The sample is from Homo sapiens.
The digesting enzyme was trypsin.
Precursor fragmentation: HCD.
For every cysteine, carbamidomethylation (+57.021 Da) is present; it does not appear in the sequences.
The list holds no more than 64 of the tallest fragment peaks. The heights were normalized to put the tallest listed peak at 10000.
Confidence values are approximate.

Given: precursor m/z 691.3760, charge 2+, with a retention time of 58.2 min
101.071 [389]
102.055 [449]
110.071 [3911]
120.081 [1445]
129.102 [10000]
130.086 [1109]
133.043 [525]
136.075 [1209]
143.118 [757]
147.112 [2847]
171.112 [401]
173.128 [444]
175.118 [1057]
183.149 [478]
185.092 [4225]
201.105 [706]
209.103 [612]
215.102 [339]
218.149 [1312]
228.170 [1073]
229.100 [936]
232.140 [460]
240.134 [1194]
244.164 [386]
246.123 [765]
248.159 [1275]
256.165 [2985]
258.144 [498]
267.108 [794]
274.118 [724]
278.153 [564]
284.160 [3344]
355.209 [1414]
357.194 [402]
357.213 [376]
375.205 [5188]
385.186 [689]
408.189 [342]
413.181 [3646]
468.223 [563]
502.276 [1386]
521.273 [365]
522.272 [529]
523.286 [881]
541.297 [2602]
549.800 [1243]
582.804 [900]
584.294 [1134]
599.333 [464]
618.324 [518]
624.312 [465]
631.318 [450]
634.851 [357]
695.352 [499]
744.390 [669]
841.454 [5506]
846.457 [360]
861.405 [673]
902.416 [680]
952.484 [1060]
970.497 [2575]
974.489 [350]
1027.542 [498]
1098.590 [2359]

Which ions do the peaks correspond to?
  129.102 y(1)-H2O
  841.454 y(7)
  185.092 b(2)
  110.071 imm(H)
  284.160 b(3)
  256.165 a(3)
  147.112 y(1)
  541.297 b(5)
  970.497 y(8)
  1098.590 y(9)
  120.081 imm(F)
  355.209 y(3)
  502.276 y(4)
  218.149 y(2)
  549.800 y(9)++
  240.134 internal KE-H2O
  130.086 y(1)-NH3
  228.170 internal VK
  952.484 y(8)-H2O
  582.804 b(10)++
  523.286 b(5)-H2O
  143.118 internal AV-CO
  209.103 internal HA
  618.324 b(11)++
  695.352 internal PLEFHA
  1027.542 b(9)
  258.144 internal KE
  624.312 internal PLEFH
  599.333 y(10)++
  631.318 y(5)
  102.055 imm(E)
  171.112 internal AV
  357.213 internal VKE
  634.851 y(11)++

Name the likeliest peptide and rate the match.
[Acetyl]-AAVKEPLEFHAK, secure

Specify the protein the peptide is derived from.
CCAAT/enhancer-binding protein zeta (CEBPZ, Q03701), residues 2 to 13.

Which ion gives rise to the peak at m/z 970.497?
mz=970.497; ion=y(8); description=the last 8 residues (EPLEFHAK), charge 1+

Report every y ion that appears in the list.
y1, y2, y3, y4, y5, y7, y8, y9, y10 and y11.

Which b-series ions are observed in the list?
b2, b3, b5, b9, b10 and b11.